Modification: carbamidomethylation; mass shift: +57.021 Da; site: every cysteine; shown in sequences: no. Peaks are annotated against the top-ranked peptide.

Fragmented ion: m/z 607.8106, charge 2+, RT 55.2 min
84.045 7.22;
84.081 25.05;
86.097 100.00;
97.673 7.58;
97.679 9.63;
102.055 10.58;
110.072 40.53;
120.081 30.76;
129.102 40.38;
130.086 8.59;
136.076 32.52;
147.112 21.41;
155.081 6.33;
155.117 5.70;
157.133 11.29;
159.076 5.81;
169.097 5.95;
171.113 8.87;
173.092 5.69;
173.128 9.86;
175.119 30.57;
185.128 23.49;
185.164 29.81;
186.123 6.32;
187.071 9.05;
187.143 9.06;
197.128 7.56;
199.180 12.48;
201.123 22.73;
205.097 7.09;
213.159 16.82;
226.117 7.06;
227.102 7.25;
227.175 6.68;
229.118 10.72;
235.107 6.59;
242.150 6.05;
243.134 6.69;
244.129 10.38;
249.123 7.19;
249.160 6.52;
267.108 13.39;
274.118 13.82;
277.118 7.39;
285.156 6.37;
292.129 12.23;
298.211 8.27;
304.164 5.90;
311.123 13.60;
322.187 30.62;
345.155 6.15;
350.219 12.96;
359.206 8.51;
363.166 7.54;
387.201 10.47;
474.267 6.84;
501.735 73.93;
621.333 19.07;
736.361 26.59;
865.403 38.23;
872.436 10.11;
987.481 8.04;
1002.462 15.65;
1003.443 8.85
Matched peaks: 175.119 (y1); 304.164 (y2); 474.267 (y4); 621.333 (y5); 736.361 (y6); 865.403 (y7); 1002.462 (y8); 501.735 (y8 2+); 213.159 (b2); 350.219 (b3); 185.164 (a2); 171.113 (int(GI)); 205.097 (int(FG)); 243.134 (int(IE)); 267.108 (int(HE)); 84.045 (Imm-E-H2O); 86.097 (Imm-L/I); 102.055 (Imm-E); 110.072 (Imm-H); 120.081 (Imm-F)
Suggested sequence: VLHEN(deam)FGIER [0.99]
Mods: deamidation on N5
Formula: C54H83N15O17
Mass error: -2.0 ppm
Explained intensity: 50%

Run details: The proteins were cleaved with trypsin. Run on Q Exactive Plus, fragmented with HCD.